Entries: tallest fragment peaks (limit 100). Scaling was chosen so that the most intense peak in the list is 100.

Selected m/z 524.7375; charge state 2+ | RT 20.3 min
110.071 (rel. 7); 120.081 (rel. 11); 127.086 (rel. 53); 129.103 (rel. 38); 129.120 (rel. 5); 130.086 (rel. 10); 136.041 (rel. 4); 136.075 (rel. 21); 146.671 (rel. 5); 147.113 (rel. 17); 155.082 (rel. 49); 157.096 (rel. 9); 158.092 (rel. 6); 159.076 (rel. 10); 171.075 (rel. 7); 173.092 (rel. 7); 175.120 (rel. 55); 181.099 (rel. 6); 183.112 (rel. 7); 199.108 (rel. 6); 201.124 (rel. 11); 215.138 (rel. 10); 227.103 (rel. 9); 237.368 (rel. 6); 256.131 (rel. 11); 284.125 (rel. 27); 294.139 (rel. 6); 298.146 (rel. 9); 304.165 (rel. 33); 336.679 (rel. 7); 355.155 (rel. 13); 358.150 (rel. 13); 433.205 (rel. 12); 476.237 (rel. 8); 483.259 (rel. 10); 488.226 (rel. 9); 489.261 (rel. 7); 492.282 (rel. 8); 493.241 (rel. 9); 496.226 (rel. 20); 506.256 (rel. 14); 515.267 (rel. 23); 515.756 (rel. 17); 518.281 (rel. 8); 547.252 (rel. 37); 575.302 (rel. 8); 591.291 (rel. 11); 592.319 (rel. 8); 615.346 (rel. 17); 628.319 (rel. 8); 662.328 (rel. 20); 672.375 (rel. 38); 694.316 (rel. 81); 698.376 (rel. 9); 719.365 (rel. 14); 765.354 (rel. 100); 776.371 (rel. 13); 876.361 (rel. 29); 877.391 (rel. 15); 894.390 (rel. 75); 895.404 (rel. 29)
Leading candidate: GPEAFNEER
P(correct): 99%
Mods: none
Chemical formula: C44H65N13O17
Monoisotopic mass: 1047.4621 Da
Mass error: -1.6 ppm
Matched intensity: 52%
Cleavages seen: 8 of 8
Order taken from the database: none
What each peak is: {"imm F": 120.081, "a2": 127.086, "b2": 155.082, "y1-NH3": 158.092, "y1": 175.120, "int(PE-CO)": 199.108, "int(PE)": 227.103, "a3": 256.131, "b3": 284.125, "y2": 304.165, "b4": 355.155, "y3": 433.205, "y8^2+": 496.226, "y4": 547.252, "y5": 694.316, "y6": 765.354, "y7": 894.390}

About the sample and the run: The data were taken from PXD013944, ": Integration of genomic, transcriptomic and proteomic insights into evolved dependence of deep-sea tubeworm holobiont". Experimental condition: organism: Paraescarpia echinospica with endosymbiont; material: trophosome; setting: deep-sea cold seep. Enzyme used for proteolysis: trypsin. Spectra were acquired on LTQ Orbitrap.